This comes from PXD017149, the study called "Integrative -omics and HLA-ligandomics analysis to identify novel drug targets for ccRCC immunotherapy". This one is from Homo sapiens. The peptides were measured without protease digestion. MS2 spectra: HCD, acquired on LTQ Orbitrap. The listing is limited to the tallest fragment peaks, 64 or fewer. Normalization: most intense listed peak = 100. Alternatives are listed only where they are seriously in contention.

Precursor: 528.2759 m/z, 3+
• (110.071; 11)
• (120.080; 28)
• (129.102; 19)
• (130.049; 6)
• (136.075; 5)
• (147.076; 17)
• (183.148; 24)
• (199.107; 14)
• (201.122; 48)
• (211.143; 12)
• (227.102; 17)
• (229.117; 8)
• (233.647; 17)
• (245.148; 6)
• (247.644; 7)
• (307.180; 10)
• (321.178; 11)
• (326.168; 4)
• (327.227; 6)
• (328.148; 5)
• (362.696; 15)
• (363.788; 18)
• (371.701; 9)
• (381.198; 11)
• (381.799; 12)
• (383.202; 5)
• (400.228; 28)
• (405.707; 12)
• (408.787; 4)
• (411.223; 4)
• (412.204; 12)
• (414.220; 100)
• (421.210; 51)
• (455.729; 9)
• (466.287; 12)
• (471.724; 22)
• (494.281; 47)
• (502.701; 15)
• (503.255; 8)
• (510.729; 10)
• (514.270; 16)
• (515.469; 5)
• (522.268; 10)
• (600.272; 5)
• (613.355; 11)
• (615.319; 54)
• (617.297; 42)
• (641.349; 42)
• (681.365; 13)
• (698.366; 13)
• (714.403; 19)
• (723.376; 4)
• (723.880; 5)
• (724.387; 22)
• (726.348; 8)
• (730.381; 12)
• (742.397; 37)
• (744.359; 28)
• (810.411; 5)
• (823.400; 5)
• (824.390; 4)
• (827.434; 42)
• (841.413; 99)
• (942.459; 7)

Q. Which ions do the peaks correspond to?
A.
* 110.071 = immonium H
* 120.080 = immonium F
* 147.076 = y(2)
* 199.107 = internal TP
* 201.122 = internal SI
* 227.102 = internal PE
* 247.644 = b(4)²⁺
* 321.178 = b(5)²⁺
* 328.148 = internal TPE
* 362.696 = b(6)-H2O²⁺
* 371.701 = b(6)²⁺
* 381.198 = b(3)
* 383.202 = y(4)-NH3
* 400.228 = y(4)
* 411.223 = b(7)-H2O²⁺
* 412.204 = y(8)-H2O²⁺
* 421.210 = y(8)²⁺
* 466.287 = a(4)
* 494.281 = b(4)
* 514.270 = y(5)
* 522.268 = precursor-H2O³⁺
* 613.355 = a(5)
* 615.319 = y(6)
* 641.349 = b(5)
* 714.403 = a(6)
* 724.387 = b(6)-H2O
* 726.348 = y(7)-H2O
* 742.397 = b(6)
* 744.359 = y(7)
* 823.400 = y(8)-H2O
* 824.390 = y(8)-NH3
* 841.413 = y(8)
* 942.459 = y(9)

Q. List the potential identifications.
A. RHSIFTPETNPRAG (99%)

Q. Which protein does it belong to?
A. Plasminogen (PLG, P00747), residues 512 to 525.

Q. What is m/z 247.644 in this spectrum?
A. m/z 247.644 is b(4)²⁺: the first 4 residues (RHSI), charge 2+.

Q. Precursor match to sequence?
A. Taking 528.2743 as the calculated m/z, the error equals +3.0 ppm.